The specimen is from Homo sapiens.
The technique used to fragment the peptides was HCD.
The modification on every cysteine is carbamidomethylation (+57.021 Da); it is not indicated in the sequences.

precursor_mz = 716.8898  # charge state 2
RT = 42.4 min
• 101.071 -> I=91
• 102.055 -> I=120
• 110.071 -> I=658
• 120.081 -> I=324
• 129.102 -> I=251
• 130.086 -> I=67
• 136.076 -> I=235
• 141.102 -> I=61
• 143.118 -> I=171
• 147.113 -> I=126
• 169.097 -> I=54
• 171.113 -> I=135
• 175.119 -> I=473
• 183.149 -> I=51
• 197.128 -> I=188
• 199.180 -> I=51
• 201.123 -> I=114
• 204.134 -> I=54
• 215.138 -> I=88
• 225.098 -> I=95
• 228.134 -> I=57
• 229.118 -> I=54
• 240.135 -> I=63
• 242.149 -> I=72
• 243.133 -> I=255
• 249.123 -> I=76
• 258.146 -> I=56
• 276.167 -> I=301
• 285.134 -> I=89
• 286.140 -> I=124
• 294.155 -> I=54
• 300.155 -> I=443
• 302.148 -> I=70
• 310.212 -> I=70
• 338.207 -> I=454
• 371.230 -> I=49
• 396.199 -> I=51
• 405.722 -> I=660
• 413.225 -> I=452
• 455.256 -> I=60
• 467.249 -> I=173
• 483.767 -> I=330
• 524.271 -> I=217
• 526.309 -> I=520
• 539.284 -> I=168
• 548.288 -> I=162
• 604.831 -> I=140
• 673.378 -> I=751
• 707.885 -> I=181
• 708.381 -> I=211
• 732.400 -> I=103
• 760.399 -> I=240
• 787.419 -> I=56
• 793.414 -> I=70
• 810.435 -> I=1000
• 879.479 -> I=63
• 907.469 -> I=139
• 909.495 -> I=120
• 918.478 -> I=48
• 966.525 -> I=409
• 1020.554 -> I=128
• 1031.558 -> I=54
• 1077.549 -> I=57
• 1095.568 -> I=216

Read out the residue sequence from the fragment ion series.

Precursor m/z 716.8898 at 2+ works out to 1431.765 Da neutral mass.

y series, read from the C-terminus, beginning at water plus a proton (19.018):
y1 175.119: +156.101 = R
y2 276.167: +101.048 = T
y3 413.225: +137.058 = H
y4 526.309: +113.084 = L/I
y5 673.378: +147.069 = F
y6 810.435: +137.057 = H
y ion 966.525: +156.090 = a mass that would fit R, or G + V
y ion 1095.568: +129.043 = E
Step from the final y ion to the whole peptide (MH+): 337.20 = a gap, left open

The b series is read from the N-terminus and starts from a proton (1.007):
b ion 338.207: +337.200 = a gap, left open
b ion 467.249: +129.042 = E
b ion 524.271: +57.022 = G
b ion 760.399: +236.128 = a mass that would fit H + V
b ion 907.469: +147.070 = F
b ion 1020.554: +113.085 = L/I
Beyond the last b ion, up to the whole peptide (MH+, less water): 394.21 = a gap, left open

Joining the ladders at b 524.271 and y 810.435: 99.07 = V

Partial sequence: <337.200>EGVHFLHTR. Leu and Ile weigh the same, so both are written L.

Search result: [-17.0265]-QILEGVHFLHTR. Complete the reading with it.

337.200: [-17.0265]-QIL, 337.200 by calculation
Whole peptide: calculated 1431.762 Da, measured 1431.765.

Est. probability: 99%
Identified fragments: 101.071 [imm(Q)], 102.055 [imm(E)], 110.071 [imm(H)], 120.081 [imm(F)], 175.119 [y1], 197.128 [a2], 215.138 [int LE-CO], 243.133 [int LE], 276.167 [y2], 285.134 [int HF], 286.140 [int EGV], 294.155 [int GVH], 300.155 [int LEG], 310.212 [a3], 338.207 [b3], 396.199 [y3-NH3], 405.722 [y6++], 413.225 [y3], 455.256 [y7++], 467.249 [b4], 483.767 [y8++], 524.271 [b5], 526.309 [y4], 539.284 [y9-H2O++], 548.288 [y9++], 604.831 [y10++], 673.378 [y5], 707.885 [prec-H2O++], 708.381 [prec-NH3++], 732.400 [a7], 760.399 [b7], 793.414 [y6-NH3], 810.435 [y6], 907.469 [b8], 966.525 [y8], 1020.554 [b9], 1077.549 [y9-H2O], 1095.568 [y9]